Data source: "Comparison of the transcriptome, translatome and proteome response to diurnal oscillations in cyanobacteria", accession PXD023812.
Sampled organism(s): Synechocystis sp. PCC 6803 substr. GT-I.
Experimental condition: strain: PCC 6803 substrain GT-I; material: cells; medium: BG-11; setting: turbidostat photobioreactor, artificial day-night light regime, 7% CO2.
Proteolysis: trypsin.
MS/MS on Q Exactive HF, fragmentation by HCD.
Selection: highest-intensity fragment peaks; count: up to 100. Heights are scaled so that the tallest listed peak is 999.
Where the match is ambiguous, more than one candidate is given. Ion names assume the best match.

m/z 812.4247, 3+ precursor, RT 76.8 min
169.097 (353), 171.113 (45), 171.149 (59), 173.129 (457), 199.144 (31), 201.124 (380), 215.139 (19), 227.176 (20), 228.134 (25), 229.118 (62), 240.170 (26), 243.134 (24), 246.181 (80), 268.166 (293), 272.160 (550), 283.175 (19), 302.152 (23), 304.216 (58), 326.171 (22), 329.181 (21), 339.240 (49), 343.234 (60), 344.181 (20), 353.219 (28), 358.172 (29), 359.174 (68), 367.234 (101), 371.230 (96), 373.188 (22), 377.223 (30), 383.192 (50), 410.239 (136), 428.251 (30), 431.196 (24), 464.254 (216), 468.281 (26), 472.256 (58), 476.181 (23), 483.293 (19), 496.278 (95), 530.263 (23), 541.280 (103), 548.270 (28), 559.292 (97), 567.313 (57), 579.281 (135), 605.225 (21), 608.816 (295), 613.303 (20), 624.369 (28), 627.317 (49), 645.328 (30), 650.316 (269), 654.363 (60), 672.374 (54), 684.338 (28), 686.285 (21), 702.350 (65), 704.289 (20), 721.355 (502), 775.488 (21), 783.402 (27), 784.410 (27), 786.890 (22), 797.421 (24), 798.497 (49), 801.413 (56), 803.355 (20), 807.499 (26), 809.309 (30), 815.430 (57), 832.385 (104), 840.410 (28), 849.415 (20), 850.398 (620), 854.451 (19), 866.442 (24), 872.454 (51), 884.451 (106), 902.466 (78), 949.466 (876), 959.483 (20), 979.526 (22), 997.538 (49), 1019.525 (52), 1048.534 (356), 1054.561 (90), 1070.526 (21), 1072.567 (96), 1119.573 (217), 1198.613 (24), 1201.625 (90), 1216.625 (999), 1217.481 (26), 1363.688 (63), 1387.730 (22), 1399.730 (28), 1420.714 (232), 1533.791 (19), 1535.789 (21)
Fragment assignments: 169.097 (int. PA) | 171.113 (int. AV) | 171.149 (int. VV-CO) | 173.129 (a2) | 199.144 (int. VV) | 201.124 (b2) | 215.139 (int. TL) | 228.134 (int. AVG) | 229.118 (int. VE) | 243.134 (int. IE) | 246.181 (y2) | 268.166 (int. PAV) | 272.160 (b3) | 302.152 (int. GMI) | 326.171 (int. IET-H2O) | 343.234 (a4) | 344.181 (int. IET) | 353.219 (b4-H2O) | 359.174 (int. AVGM) | 367.234 (int. PAVV) | 371.230 (b4) | 373.188 (int. GFPA) | 377.223 (y3) | 410.239 (b5-H2O) | 428.251 (b5) | 431.196 (int. GMIE) | 464.254 (y4) | 496.278 (int. PAVVE) | 541.280 (b6-H2O) | 559.292 (b6) | 567.313 (int. PAVVEA) | 579.281 (y5) | 608.816 (y12++) | 650.316 (y6) | 654.363 (b7-H2O) | 672.374 (b7) | 702.350 (y14-NH3++) | 721.355 (y7) | 783.402 (b8-H2O) | 784.410 (b8-H2O iso1) | 801.413 (b8) | 832.385 (y8-H2O) | 850.398 (y8) | 884.451 (b9-H2O) | 902.466 (b9) | 949.466 (y9) | 997.538 (b10-H2O) | 1048.534 (y10) | 1054.561 (b11-H2O) | 1072.567 (b11) | 1119.573 (y11) | 1198.613 (y12-H2O) | 1201.625 (b12-H2O) | 1216.625 (y12) | 1363.688 (y13) | 1387.730 (b14) | 1420.714 (y14) | 1533.791 (y15)
Best candidate: SIAVGMIETLGFPAVVEAADSMVK
Confidence in the match: confident, 99%
Alternatives: -
Formula: C108H179N25O34S2; Calculated monoisotopic mass: 2434.2488 Da; Error: +1.4 ppm; Source protein: Carboxysome shell protein CcmK1 (ccmK1, P72760); Residues: 2-25; Taxon: Synechocystis sp.